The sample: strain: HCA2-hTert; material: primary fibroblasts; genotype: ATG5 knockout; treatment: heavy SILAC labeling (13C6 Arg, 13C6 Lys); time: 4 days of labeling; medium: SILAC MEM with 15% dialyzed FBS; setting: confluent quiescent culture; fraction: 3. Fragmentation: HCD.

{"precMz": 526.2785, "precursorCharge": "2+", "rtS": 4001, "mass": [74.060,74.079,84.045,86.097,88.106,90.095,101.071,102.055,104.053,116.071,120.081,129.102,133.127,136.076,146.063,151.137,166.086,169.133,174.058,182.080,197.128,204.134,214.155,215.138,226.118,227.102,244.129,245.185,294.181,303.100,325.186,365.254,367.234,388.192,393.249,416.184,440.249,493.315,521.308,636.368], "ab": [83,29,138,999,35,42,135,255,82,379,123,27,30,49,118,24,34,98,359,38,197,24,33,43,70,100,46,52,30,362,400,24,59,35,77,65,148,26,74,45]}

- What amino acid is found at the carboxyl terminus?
  The residue is proline (P).

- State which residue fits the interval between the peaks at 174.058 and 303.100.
  Measured gap 129.042 versus residue mass 129.043: a match to glutamate (E).

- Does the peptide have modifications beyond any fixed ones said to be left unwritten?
  Yes. Modification entry: acetylation on the N-terminus.

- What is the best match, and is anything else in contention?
    [+42.0106]-MEIPVPVQP (99%)

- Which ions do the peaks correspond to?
  86.097 [imm L/I], 325.186 [y3-H2O], 116.071 [y1], 303.100 [b2], 174.058 [b1], 102.055 [imm E], 197.128 [PV internal], 440.249 [y4], 84.045 [imm E-H2O], 101.071 [imm Q], 146.063 [a1], 227.102 [y2-NH3], 169.133 [PV-CO internal], 104.053 [imm M], 393.249 [PVPV internal], 521.308 [PVPVQ internal], 226.118 [y2-H2O], 416.184 [b3], 244.129 [y2], 636.368 [y6], 388.192 [a3], 294.181 [PVP internal]